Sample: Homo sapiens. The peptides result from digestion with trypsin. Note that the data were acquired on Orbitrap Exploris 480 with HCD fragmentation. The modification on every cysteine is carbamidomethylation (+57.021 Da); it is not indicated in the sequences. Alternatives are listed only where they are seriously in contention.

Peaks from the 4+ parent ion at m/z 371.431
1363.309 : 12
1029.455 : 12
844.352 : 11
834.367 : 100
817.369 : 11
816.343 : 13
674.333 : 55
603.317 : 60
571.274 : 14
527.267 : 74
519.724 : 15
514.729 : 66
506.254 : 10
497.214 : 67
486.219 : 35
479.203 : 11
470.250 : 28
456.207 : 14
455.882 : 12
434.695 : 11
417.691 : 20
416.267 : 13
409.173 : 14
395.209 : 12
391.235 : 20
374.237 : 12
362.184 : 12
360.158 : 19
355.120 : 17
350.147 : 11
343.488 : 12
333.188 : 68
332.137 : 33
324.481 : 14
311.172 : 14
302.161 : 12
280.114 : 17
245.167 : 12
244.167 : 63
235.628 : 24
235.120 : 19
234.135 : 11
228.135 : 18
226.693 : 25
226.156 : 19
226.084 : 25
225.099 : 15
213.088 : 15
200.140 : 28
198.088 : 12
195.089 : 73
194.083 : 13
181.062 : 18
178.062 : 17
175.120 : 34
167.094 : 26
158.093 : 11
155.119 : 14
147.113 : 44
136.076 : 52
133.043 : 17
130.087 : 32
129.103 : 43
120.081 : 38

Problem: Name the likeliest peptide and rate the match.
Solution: VQNIGHCFGHSAR - 0.99

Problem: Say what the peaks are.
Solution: 120.081 -> Imm-F | 133.043 -> Imm-C(cam) | 158.093 -> y_1-NH3 | 175.120 -> y_1 | 200.140 -> a_2 | 228.135 -> b_2 | 235.628 -> y_4²⁺ | 324.481 -> y_8³⁺ | 333.188 -> y_3 | 343.488 -> y_9³⁺ | 355.120 -> internal GHC | 409.173 -> y_7-NH3²⁺ | 417.691 -> y_7²⁺ | 470.250 -> y_4 | 486.219 -> y_8²⁺ | 514.729 -> y_9²⁺ | 527.267 -> y_5 | 571.274 -> y_10²⁺ | 674.333 -> y_6 | 834.367 -> y_7